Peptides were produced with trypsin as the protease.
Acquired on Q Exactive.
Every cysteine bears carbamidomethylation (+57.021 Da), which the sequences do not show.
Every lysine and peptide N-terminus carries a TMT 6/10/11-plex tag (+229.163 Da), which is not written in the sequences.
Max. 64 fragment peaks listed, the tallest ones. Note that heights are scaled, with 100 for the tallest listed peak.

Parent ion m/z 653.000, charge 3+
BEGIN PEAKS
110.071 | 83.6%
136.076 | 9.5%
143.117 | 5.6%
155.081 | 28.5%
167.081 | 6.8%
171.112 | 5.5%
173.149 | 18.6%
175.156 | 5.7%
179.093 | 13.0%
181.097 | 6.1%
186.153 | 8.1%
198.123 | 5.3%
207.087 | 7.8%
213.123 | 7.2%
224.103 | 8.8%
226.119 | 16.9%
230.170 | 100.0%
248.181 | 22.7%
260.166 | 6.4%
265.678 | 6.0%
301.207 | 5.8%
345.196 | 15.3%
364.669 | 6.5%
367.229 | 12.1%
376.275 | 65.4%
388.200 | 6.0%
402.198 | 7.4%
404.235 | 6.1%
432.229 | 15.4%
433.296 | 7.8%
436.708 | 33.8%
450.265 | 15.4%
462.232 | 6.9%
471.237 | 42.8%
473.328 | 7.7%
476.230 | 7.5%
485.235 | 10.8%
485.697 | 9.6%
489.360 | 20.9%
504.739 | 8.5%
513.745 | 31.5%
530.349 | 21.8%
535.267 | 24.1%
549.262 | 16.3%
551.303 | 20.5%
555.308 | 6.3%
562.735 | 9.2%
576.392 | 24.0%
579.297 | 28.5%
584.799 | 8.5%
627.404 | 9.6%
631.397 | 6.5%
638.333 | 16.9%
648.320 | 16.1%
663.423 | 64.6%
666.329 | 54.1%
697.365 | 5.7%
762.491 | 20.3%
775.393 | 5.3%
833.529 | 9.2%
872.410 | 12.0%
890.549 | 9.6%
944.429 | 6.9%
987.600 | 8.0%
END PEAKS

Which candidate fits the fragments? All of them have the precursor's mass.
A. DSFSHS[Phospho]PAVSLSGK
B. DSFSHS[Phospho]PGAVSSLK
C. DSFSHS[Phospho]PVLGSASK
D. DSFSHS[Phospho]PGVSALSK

DSFSHS[Phospho]PGAVSSLK, labeled B. b and y ions matched to peaks: 10 for A, 15 for B, 9 for C and 12 for D.

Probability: 0.99
Assignments: y1 at 376.275, y2 at 489.360, y3 at 576.392, y4 at 663.423, y5 at 762.491, y6 at 833.529, y7 at 890.549, y8 at 987.600, b1 at 345.196, b2 at 432.229, b3 at 579.297, b4 at 666.329, b5^2 at 402.198, b6^2 at 485.697, b8^2 at 562.735, b4-18 at 648.320, b6-98 at 872.410, b6-98^2 at 436.708, b7-98^2 at 485.235, b8-98^2 at 513.745, b9-98^2 at 549.262, a2 at 404.235, a3 at 551.303, a4 at 638.333, internal AV-28 at 143.117, internal PG at 155.081, internal AV at 171.112, internal PGA at 226.119, H immonium at 110.071, whole tag at 230.170